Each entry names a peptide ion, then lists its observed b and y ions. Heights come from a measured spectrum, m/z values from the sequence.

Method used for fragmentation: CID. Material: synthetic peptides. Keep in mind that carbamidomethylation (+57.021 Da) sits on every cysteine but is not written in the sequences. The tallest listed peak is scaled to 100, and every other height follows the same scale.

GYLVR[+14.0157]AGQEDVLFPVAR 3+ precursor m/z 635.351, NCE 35
221.092;2.0 [b2] / 295.176;5.0 [y5^2]
334.176;2.0 [b3] / 345.224;1.0 [y3]
351.719;1.0 [y6^2] / 401.253;1.0 [y7^2]
430.243;1.0 [b8^2] / 433.245;1.0 [b4]
442.277;61.0 [y4] / 494.764;4.0 [b9^2]
523.287;1.0 [y9^2] / 552.278;33.0 [b10^2]
589.346;78.0 [y5] / 601.812;100.0 [b11^2]
603.361;6.0 [b5] / 615.828;3.0 [y11^2]
658.354;50.0 [b12^2] / 674.398;2.0 [b6]
702.430;60.0 [y6] / 731.420;1.0 [b7]
731.888;58.0 [b13^2] / 736.404;5.0 [y13^2]
780.414;1.0 [b14^2] / 785.939;8.0 [y14^2]
801.498;7.0 [y7] / 829.949;2.0 [b15^2]
842.481;6.0 [y15^2] / 859.478;3.0 [b8]
865.467;2.0 [b16^2] / 916.525;4.0 [y8]
988.521;1.0 [b9] / 1045.568;1.0 [y9]
1103.548;4.0 [b10] / 1202.616;4.0 [b11]
1315.700;2.0 [b12]

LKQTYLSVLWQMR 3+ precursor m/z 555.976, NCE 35
175.119;4.0 [y1] / 242.186;3.0 [b2]
306.159;19.0 [y2] / 310.652;12.0 [y4^2]
367.194;23.0 [y5^2] / 374.224;4.0 [b6^2]
416.729;5.0 [y6^2] / 417.740;3.0 [b7^2]
434.218;29.0 [y3] / 460.245;10.0 [y7^2]
467.274;33.0 [b8^2] / 471.293;4.0 [b4]
516.787;6.0 [y8^2] / 523.816;72.0 [b9^2]
598.318;2.0 [y9^2] / 616.856;14.0 [b10^2]
620.297;100.0 [y4] / 634.356;6.0 [b5]
648.842;2.0 [y10^2] / 680.885;20.0 [b11^2]
712.871;4.0 [y11^2] / 733.381;38.0 [y5]
746.405;7.0 [b12^2] / 747.440;9.0 [b6]
832.450;3.0 [y6] / 834.472;6.0 [b7]
919.482;8.0 [y7] / 933.540;20.0 [b8]
1046.625;4.0 [b9]

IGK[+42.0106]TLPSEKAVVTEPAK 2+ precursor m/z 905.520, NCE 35
315.203;10.0 [y3] / 341.218;7.0 [b3]
442.266;4.0 [b4] / 444.245;5.0 [y4]
545.293;8.0 [y5] / 555.350;10.0 [b5]
579.822;1.0 [y11^2] / 628.348;8.0 [y12^2]
644.361;22.0 [y6] / 684.890;3.0 [y13^2]
735.414;5.0 [y14^2] / 739.435;7.0 [b7]
743.430;8.0 [y7] / 748.422;4.0 [b14^2]
796.948;5.0 [b15^2] / 814.467;8.0 [y8]
820.467;17.0 [y15^2] / 832.467;7.0 [b16^2]
848.978;13.0 [y16^2] / 868.477;4.0 [b8]
942.562;9.0 [y9] / 1067.609;6.0 [b10]
1071.604;3.0 [y10] / 1158.636;4.0 [y11]
1166.678;5.0 [b11] / 1255.689;100.0 [y12]
1265.746;6.0 [b12] / 1366.794;7.0 [b13]
1368.773;21.0 [y13] / 1469.821;15.0 [y14]
1495.837;27.0 [b14] / 1663.927;1.0 [b16]

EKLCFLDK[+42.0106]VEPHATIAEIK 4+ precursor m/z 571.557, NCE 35
258.145;1.0 [b2] / 260.197;6.0 [y2]
339.668;1.0 [b5^2] / 359.520;1.0 [b8^3]
370.205;1.0 [y10^3] / 371.229;2.0 [b3]
373.226;6.0 [y7^2] / 389.239;1.0 [y3]
396.210;6.0 [b6^2] / 403.228;7.0 [y11^3]
441.756;4.0 [y8^2] / 453.723;2.0 [b7^2]
460.277;11.0 [y4] / 490.282;45.0 [y9^2]
498.272;36.0 [y13^3] / 513.594;12.0 [b12^3]
531.260;3.0 [b4] / 535.966;26.0 [y14^3]
537.273;3.0 [b13^3] / 538.776;8.0 [b8^2]
554.803;40.0 [y10^2] / 584.989;21.0 [y15^3]
588.310;2.0 [b9^2] / 604.338;74.0 [y11^2]
632.329;2.0 [b16^3] / 638.333;10.0 [y16^3]
652.831;7.0 [b10^2] / 674.408;3.0 [y6]
675.343;3.0 [b17^3] / 676.027;14.0 [y17^3]
678.328;4.0 [b5] / 689.390;26.0 [y12^2]
701.358;1.0 [b11^2] / 718.726;2.0 [y18^3]
745.445;3.0 [y7] / 746.904;100.0 [y13^2]
791.412;3.0 [b6] / 803.446;9.0 [y14^2]
876.980;2.0 [y15^2] / 906.439;4.0 [b7]
912.472;2.0 [b15^2] / 947.990;1.0 [b16^2]
979.557;1.0 [y9]

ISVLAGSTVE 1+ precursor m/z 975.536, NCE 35
435.209;2.9 [y4] / 484.313;11.8 [b5]
492.230;5.9 [y5] / 541.334;11.8 [b6]
563.267;29.4 [y6] / 628.366;14.7 [b7]
676.351;29.4 [y7] / 729.414;26.5 [b8]
775.420;14.7 [y8] / 828.483;100.0 [b9]

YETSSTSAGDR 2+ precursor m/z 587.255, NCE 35
175.119;2.0 [y1] / 290.146;1.0 [y2]
293.113;42.0 [b2] / 347.167;9.0 [y3]
394.161;13.0 [b3] / 418.204;10.0 [y4]
441.202;5.0 [y9^2] / 481.193;4.0 [b4]
505.237;18.0 [y5] / 505.723;4.0 [y10^2]
568.225;5.0 [b5] / 606.284;20.0 [y6]
669.273;3.0 [b6] / 693.316;19.0 [y7]
756.305;2.0 [b7] / 780.348;26.0 [y8]
827.342;2.0 [b8] / 881.396;100.0 [y9]
999.390;2.0 [b10] / 1010.439;2.0 [y10]

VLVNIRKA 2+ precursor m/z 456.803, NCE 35
213.160;52.0 [b2] / 218.150;4.0 [y2]
244.171;2.0 [y4^2] / 301.193;2.0 [y5^2]
312.228;8.0 [b3] / 348.232;1.0 [b6^2]
350.727;95.0 [y6^2] / 374.251;13.0 [y3]
407.269;63.0 [y7^2] / 412.279;20.0 [b7^2]
426.271;9.0 [b4] / 487.335;11.0 [y4]
539.355;2.0 [b5] / 601.378;61.0 [y5]
695.456;8.0 [b6] / 700.446;100.0 [y6]
813.531;4.0 [y7] / 823.551;1.0 [b7]

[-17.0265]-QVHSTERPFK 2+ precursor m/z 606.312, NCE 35
294.181;3.0 [y2] / 348.167;64.0 [b3]
389.216;2.0 [y6^2] / 391.234;22.0 [y3]
411.199;4.0 [b7^2] / 432.732;2.0 [y7^2]
435.199;28.0 [b4] / 459.725;6.0 [b8^2]
501.262;43.0 [y8^2] / 533.259;45.0 [b9^2]
536.246;6.0 [b5] / 547.335;45.0 [y4]
550.796;1.0 [y9^2] / 665.289;20.0 [b6]
676.378;25.0 [y5] / 777.425;58.0 [y6]
821.390;41.0 [b7] / 864.457;100.0 [y7]
918.443;1.0 [b8] / 1001.516;1.0 [y8]
1065.511;18.0 [b9]

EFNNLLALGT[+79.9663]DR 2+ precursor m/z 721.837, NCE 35
277.118;2.0 [b2] / 290.146;3.0 [y2]
356.655;2.0 [y6^2] / 391.161;1.0 [b3]
413.197;2.0 [y7^2] / 469.739;3.0 [y8^2]
471.160;6.0 [y3] / 505.204;6.0 [b4]
526.760;2.0 [y9^2] / 528.181;33.0 [y4]
583.782;8.0 [y10^2] / 618.288;23.0 [b5]
641.265;37.0 [y5] / 657.316;25.0 [y11^2]
712.303;100.0 [y6] / 731.372;4.0 [b6]
802.409;5.0 [b7] / 825.387;19.0 [y7]
915.493;10.0 [b8] / 938.471;6.0 [y8]
972.515;5.0 [b9] / 1052.514;4.0 [y9]
1153.529;2.0 [b10] / 1166.557;4.0 [y10]
1268.556;2.0 [b11] / 1313.625;2.0 [y11]

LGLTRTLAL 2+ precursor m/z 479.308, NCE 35
171.113;6.0 [b2] / 203.139;44.0 [y2]
284.197;7.0 [b3] / 316.223;3.0 [y3]
378.242;13.0 [b7^2] / 385.245;10.0 [b4]
394.255;29.0 [y7^2] / 413.761;56.0 [b8^2]
417.271;6.0 [y4] / 422.766;5.0 [y8^2]
541.346;17.0 [b5] / 573.372;18.0 [y5]
642.393;15.0 [b6] / 674.420;47.0 [y6]
755.477;100.0 [b7] / 787.504;22.0 [y7]
826.515;68.0 [b8] / 844.525;25.0 [y8]